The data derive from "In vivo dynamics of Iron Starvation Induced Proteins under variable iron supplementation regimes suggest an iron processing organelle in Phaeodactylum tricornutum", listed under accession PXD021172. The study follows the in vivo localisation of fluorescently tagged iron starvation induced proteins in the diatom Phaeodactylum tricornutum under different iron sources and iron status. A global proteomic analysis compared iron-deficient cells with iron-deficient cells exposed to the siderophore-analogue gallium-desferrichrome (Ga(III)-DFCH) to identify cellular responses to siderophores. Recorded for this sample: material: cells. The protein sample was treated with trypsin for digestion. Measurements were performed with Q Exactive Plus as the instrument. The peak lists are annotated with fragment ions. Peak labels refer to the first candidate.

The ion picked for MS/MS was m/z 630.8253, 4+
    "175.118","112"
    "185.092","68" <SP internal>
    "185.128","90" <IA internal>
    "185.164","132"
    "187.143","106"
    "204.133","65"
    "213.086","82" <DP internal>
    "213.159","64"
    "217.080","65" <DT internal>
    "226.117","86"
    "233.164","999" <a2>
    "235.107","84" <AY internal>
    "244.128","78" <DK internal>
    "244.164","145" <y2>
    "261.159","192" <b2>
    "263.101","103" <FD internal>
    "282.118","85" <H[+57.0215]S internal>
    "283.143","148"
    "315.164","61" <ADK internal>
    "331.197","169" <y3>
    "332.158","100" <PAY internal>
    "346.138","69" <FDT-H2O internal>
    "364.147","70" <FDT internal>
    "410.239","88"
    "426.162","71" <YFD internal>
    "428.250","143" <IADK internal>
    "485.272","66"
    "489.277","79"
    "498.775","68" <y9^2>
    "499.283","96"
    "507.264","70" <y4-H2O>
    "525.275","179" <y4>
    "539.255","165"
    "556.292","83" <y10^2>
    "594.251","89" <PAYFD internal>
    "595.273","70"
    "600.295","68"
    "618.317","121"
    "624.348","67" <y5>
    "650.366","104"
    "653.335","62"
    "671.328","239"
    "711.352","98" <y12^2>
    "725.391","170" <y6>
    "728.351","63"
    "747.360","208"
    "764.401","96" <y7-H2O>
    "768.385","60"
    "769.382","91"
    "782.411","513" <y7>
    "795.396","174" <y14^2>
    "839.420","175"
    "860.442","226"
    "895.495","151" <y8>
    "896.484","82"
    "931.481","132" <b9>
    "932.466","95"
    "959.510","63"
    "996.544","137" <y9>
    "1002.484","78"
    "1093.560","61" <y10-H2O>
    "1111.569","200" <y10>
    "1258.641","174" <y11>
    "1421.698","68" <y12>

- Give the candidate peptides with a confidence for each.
  1. FIADKLAGDPAYFDTLGTVH[+57.0215]SPK (confidence 90%)

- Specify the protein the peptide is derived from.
  Carbonic anhydrase (ptca2, Q5W8G5), residues 61 to 83; number of other genes with the same peptide: 1.

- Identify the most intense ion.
  m/z 233.164 is identified as a2, representing the first 2 residues (FI), charge 1+, minus CO.